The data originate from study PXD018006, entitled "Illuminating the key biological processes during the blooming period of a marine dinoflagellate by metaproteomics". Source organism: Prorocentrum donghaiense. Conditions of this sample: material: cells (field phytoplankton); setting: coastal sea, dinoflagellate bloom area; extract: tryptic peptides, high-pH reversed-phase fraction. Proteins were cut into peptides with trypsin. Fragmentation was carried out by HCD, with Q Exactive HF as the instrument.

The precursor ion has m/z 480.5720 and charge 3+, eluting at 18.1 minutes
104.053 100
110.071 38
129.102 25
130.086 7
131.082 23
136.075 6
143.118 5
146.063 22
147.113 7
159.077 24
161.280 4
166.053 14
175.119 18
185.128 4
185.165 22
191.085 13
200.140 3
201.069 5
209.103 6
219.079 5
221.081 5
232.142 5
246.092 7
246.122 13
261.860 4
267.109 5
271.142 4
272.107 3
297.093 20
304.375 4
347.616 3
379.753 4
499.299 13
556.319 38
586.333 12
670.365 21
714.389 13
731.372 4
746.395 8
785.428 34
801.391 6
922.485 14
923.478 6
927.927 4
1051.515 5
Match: MSAVEHAQSPINR (confident)
Mods: none; Elemental formula: C59H98N20O20S; Mass error: -3.1 ppm; Measured neutral mass: 1438.694 Da; Order not shown by the fragments: M1-S2, A3-E5, P10-N12
Explained peaks: immonium M = 104.053, immonium H = 110.071, y7 = 785.428, internal SA = 159.077, internal SA-CO = 131.082, y1 = 175.119, y8 = 922.485, y6 = 714.389, y4 = 499.299, a2 = 191.085, y5 = 586.333, internal HA = 209.103, b2-H2O = 201.069, internal EH = 267.109, b2 = 219.079, b3-H2O = 272.107